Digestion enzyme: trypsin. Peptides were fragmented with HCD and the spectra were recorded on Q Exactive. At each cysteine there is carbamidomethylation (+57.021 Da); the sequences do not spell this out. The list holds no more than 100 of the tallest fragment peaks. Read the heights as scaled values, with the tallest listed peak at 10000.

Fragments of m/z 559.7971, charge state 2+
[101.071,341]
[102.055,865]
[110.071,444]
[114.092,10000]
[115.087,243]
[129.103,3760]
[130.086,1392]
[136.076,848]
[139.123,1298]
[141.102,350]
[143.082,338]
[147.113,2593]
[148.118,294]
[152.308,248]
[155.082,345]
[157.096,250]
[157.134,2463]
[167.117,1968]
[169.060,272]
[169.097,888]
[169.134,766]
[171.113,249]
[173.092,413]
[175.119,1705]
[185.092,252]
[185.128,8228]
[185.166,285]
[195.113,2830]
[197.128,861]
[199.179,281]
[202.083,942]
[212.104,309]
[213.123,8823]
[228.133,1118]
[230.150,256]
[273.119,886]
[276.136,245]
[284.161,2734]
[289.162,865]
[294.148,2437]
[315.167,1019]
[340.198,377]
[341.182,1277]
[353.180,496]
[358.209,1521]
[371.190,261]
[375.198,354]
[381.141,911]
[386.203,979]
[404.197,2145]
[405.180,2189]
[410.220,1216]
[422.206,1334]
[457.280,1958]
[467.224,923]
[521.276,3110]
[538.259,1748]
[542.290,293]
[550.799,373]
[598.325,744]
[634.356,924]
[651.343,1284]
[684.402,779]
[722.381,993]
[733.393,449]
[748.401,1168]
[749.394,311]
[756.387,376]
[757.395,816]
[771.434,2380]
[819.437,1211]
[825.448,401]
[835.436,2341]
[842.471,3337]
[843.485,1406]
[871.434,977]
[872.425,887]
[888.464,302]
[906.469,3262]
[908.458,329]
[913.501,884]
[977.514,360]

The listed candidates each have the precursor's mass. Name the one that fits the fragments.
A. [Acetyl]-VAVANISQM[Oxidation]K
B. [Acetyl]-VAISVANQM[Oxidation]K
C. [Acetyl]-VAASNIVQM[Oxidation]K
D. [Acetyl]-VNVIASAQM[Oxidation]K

The answer is [Acetyl]-VAASNIVQM[Oxidation]K, option C.

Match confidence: good
Matched peaks: {"114.092": "a1", "213.123": "b2", "185.128": "a2", "129.103": "y1-H2O", "842.471": "y8-CH4SO", "906.469": "y8", "521.276": "y4", "195.113": "b2-H2O", "284.161": "b3", "147.113": "y1", "294.148": "y2", "771.434": "y7-CH4SO", "835.436": "y7", "405.180": "y3-NH3", "404.197": "y3-H2O", "457.280": "y4-CH4SO", "358.209": "y3-CH4SO", "130.086": "y1-NH3", "422.206": "y3", "748.401": "y6", "228.133": "internal NI", "315.167": "internal SNI", "386.203": "internal ASNI", "202.083": "internal SN", "634.356": "y5", "467.224": "b5-H2O", "273.119": "internal ASN", "684.402": "y6-CH4SO", "598.325": "b6", "353.180": "b4-H2O", "825.448": "b8", "550.799": "p-H2O++", "977.514": "y9", "101.071": "Imm-Q", "143.082": "internal AA", "888.464": "y8-H2O", "148.118": "y1 M+1", "371.190": "b4", "230.150": "y2-CH4SO", "276.136": "y2-H2O", "115.087": "internal AA-CO"}